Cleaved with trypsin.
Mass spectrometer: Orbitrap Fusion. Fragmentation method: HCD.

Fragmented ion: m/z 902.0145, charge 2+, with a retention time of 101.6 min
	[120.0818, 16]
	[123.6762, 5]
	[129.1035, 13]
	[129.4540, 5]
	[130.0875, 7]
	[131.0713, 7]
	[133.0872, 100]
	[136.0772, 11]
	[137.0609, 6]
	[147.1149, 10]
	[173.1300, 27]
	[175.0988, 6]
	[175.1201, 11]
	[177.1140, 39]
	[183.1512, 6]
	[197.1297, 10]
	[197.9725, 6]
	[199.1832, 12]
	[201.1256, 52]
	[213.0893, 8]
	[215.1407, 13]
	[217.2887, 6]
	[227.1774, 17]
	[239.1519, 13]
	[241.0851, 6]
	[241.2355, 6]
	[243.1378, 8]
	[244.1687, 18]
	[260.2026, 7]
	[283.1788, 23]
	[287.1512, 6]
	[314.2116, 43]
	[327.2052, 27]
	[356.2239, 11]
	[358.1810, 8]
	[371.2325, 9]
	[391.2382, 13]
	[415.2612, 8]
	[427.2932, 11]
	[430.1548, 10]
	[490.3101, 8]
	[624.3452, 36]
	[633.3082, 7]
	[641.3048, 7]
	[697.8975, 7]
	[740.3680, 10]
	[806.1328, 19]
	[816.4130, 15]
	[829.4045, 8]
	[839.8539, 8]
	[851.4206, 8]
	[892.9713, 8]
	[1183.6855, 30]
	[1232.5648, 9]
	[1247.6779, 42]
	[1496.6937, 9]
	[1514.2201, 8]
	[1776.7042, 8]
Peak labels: y1 +K = 147.1149 | y2 +P = 244.1687 | y3 +F = 391.2382 | y4 +V = 490.3101 | y11 = 1247.6779 | y11^2+ = 624.3452 | b2 +TV = 201.1256 | b3 +L = 314.2116 | b4 +L = 427.2932 | y1-H2O = 129.1035 | y1-NH3 = 130.0875 | y11-CH4SO = 1183.6855 | a2 = 173.1300 | int(LLE) = 356.2239 | int(PIM(ox)) = 358.1810 | immonium F = 120.0818
Ranked matches:
- TVLLEPIM(ox)DVSVVFPK (99%)
Calculated monoisotopic mass: 1801.9900 Da | Precursor mass error: +13.6 ppm | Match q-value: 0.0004 | Residues whose order the peaks leave open: T1-V2, P6-V12